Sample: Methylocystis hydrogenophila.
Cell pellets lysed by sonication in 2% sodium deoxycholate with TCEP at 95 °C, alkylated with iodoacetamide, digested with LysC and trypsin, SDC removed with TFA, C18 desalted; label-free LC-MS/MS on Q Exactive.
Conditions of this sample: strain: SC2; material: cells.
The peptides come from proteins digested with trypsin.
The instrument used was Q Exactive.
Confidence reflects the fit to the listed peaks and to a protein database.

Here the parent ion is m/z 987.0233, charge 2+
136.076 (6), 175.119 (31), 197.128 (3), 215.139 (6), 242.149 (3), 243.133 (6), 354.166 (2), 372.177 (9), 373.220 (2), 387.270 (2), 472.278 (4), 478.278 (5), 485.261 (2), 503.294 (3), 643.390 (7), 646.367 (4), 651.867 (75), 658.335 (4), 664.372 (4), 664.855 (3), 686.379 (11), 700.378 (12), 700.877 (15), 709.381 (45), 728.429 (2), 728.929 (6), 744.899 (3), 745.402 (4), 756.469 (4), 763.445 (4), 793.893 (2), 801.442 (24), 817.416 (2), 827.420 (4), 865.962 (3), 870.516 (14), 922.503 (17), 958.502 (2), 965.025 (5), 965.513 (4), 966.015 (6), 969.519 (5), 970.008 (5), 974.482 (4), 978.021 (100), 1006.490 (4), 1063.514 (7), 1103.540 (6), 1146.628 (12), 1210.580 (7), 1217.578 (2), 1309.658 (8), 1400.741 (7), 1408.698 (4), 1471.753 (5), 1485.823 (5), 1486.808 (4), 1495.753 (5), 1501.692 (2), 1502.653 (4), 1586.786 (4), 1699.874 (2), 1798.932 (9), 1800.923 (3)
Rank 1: no confident match
Neutral mass: 1972.032 Da